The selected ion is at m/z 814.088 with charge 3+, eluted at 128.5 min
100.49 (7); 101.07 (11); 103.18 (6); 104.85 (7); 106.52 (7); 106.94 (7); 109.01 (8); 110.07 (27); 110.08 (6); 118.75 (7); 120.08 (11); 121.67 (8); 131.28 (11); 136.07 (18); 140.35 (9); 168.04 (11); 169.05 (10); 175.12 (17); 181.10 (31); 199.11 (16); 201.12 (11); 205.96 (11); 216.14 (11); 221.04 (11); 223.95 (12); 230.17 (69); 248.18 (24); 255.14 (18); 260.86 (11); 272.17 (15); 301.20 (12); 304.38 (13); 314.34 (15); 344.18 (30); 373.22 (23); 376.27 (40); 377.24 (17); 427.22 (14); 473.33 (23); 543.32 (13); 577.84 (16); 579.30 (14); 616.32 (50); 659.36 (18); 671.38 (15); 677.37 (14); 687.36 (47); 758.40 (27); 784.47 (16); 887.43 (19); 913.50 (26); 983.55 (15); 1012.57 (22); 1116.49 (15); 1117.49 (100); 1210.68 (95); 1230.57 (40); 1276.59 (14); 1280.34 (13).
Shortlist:
1. (+229.16)-NASNAAEDDLPTVELQGLTPR, 0.99
PTMs: a TMT 6/10/11-plex tag on the N-terminus; Formula: C100[13C]4H171N28[15N]O38; Calculated mass: 2439.2444 Da; Share of listed intensity explained: 59%; Backbone bonds with an ion: 14 of 20; Species: Felis catus; Observed mass: 2439.242 Da
Assignments:
100.49 (7) "?"; 101.07 (11) "imm Q"; 103.18 (6) "?"; 104.85 (7) "?"; 106.52 (7) "?"; 106.94 (7) "?"; 109.01 (8) "?"; 110.07 (27) "?"; 110.08 (6) "?"; 118.75 (7) "?"; 120.08 (11) "?"; 121.67 (8) "?"; 131.28 (11) "?"; 136.07 (18) "?"; 140.35 (9) "?"; 168.04 (11) "?"; 169.05 (10) "?"; 175.12 (17) "y1"; 181.10 (31) "int. PT-H2O"; 199.11 (16) "int. PT"; 201.12 (11) "int. TV"; 205.96 (11) "?"; 216.14 (11) "?"; 221.04 (11) "?"; 223.95 (12) "?"; 230.17 (69) "tag ion"; 248.18 (24) "?"; 255.14 (18) "y2-NH3"; 260.86 (11) "?"; 272.17 (15) "y2"; 301.20 (12) "?"; 304.38 (13) "?"; 314.34 (15) "?"; 344.18 (30) "?"; 373.22 (23) "y3"; 376.27 (40) "?"; 377.24 (17) "?"; 427.22 (14) "int. DLPT"; 473.33 (23) "?"; 543.32 (13) "y5"; 577.84 (16) "?"; 579.30 (14) "?"; 616.32 (50) "b4"; 659.36 (18) "a5"; 671.38 (15) "y6"; 677.37 (14) "?"; 687.36 (47) "b5"; 758.40 (27) "b6"; 784.47 (16) "y7"; 887.43 (19) "b7"; 913.50 (26) "y8"; 983.55 (15) "?"; 1012.57 (22) "y9"; 1116.49 (15) "?"; 1117.49 (100) "b9"; 1210.68 (95) "y11"; 1230.57 (40) "b10"; 1276.59 (14) "?"; 1280.34 (13) "?".

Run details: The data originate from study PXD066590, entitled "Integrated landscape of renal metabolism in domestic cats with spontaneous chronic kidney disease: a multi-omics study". Sample organism: Felis catus. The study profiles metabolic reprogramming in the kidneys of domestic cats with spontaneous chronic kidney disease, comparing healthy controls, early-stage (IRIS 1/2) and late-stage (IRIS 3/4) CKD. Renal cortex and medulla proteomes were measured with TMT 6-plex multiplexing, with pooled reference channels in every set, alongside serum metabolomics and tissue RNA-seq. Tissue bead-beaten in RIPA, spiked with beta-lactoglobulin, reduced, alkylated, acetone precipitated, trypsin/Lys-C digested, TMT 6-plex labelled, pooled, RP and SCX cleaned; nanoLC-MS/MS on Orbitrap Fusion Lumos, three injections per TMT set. Experimental condition: material: kidney cortex. The protease used was trypsin. The instrument was Orbitrap Fusion Lumos.